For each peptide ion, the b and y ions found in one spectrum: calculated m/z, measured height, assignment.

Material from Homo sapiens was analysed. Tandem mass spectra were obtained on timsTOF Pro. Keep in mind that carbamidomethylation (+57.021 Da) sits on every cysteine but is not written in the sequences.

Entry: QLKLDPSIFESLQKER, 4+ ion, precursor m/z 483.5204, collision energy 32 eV
304.16	53	y2
370.24	54	b3
432.26	72	y3
483.33	19	b4
518.77	53	y8^2
560.32	49	y4
575.32	65	y9^2
598.36	100	b5
673.40	41	y5
760.43	36	y6
889.47	47	y7
895.52	56	b8
1036.54	26	y8

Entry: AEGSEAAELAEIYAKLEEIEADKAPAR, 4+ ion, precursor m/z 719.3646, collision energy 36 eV
258.11	67	b3
345.14	58	b4
414.25	82	y4
474.18	37	b5
485.77	59	y9^2
542.34	40	y5
550.29	53	y10^2
657.37	18	y6
728.40	54	y7
735.40	37	y13^2
770.92	7	y14^2
852.45	64	y15^2
857.45	33	y8
858.38	28	b9
908.99	100	y16^2
929.42	52	b10
973.52	43	y17^2
1009.03	25	y18^2
1009.50	7	b19^2
1065.58	40	y19^2
1099.57	28	y10
1130.10	91	y20^2
1165.62	50	y21^2
1201.13	66	y22^2
1228.62	34	y11
1341.70	22	y12

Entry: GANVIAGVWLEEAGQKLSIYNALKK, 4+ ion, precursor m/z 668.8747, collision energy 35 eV
243.11	27	b3
342.18	60	b4
455.26	70	b5
459.33	66	y4
573.37	79	y5
583.32	76	b7
717.43	83	y13^2
781.95	64	y14^2
846.47	96	y15^2
903.01	87	y16^2
936.55	11	y8
996.05	100	y17^2
1049.64	45	y9
1074.10	64	y19^2
1109.62	77	y20^2

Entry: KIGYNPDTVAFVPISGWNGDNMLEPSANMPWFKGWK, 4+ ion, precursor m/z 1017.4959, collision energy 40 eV
530.28	100	b10^2
576.31	22	b5
603.81	9	b11^2
653.35	51	b12^2
724.86	33	y12^2
801.93	31	b15^2
948.51	32	y7
988.51	18	b9
1059.55	32	b10
1206.62	4	b11
1233.06	33	y21^2
1276.58	36	y22^2
1305.68	20	b12
1381.65	37	y24^2
1504.71	29	y26^2

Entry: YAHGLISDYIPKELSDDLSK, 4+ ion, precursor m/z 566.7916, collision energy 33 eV
234.14	100	y2
372.17	45	b3
429.19	55	b4
429.21	50	b8^2
462.26	57	y4
542.27	39	b5
566.30	63	y10^2
567.28	44	b10^2
577.28	36	y5
622.84	74	y11^2
655.36	30	b6
664.31	40	y6
777.40	30	y7
857.42	23	b8
906.44	54	y8
1020.48	33	b9
1034.54	39	y9
1131.59	19	y10

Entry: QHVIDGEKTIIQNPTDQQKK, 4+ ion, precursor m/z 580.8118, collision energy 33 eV
365.19	100	b3
422.73	89	y7^2
531.32	56	y4
543.78	72	y9^2
561.30	52	b10^2
600.32	53	y10^2
646.35	76	y5
650.33	54	b6
747.40	37	y6
779.37	56	b7
844.45	66	y7
1199.64	9	y10

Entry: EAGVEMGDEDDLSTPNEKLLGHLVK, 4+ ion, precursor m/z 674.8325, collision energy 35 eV
258.11	67	b3
359.27	51	y3
486.22	50	b5
553.35	56	y5
575.85	100	y10^2
617.26	58	b6
624.38	58	y11^2
674.90	57	y12^2
718.42	88	y13^2
774.96	91	y14^2
779.51	55	y7
907.61	57	y8
954.51	72	y17^2
1148.40	23	b11
1226.07	7	b23^2
1435.83	21	y13

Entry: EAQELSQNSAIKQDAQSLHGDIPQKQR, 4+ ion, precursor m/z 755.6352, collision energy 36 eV
329.15	62	b3
458.19	81	b4
471.26	68	y8^2
539.79	61	y9^2
656.38	42	y5
769.47	100	y6
796.91	69	y14^2
884.49	43	y7
924.99	61	y16^2
941.52	56	y8
971.48	39	b18^2
981.53	56	y17^2
1060.56	64	y19^2
1078.58	74	y9
1191.66	46	y10

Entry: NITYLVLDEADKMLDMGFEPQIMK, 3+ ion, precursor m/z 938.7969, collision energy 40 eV
228.13	73	b2
605.33	42	b5
616.35	57	y5
704.40	22	b6
745.39	47	y6
892.46	34	y7
932.51	54	b8
949.48	59	y8
999.45	100	y17^2
1056.00	58	y18^2
1061.55	52	b9
1105.53	62	y19^2
1162.07	65	y20^2
1195.55	51	y10
1243.60	47	y21^2
1294.13	58	y22^2

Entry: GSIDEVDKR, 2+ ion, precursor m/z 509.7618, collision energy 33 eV
303.21	56	y2
418.24	46	y3
517.31	57	y4
646.35	59	y5
761.38	100	y6
874.46	40	y7

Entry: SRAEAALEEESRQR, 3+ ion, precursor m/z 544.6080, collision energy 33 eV
244.14	35	b2
402.70	100	y6^2
444.22	24	b4
515.26	37	b5
559.28	35	y9^2
586.29	32	b6
587.27	27	b11^2
594.80	35	y10^2
659.32	8	y11^2
675.35	11	y5
694.84	31	y12^2
699.38	34	b7
729.35	26	b13^2
804.40	3	y6
828.42	29	b8
957.46	24	b9

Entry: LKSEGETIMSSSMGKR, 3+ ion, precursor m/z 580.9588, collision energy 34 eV
258.14	6	b5^2
360.24	100	y3
442.21	77	y8^2
515.28	21	b5
578.31	71	y5
644.32	40	b6
665.34	94	y6
706.83	83	y13^2
745.37	94	b7
752.37	89	y7
858.46	46	b8
883.41	56	y8
989.50	22	b9
996.50	37	y9
1097.54	30	y10
1226.59	6	y11

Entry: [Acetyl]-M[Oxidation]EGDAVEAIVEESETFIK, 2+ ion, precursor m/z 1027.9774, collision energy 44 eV
319.10	67	b2
491.14	28	b4
562.18	100	b5
637.36	30	y5
661.25	61	b6
724.39	58	y6
790.29	47	b7
853.43	41	y7
861.33	28	b8
974.41	51	b9
982.47	28	y8
1081.54	14	y9
1194.63	15	y10
1202.52	44	b11
1265.66	21	y11
1394.70	26	y12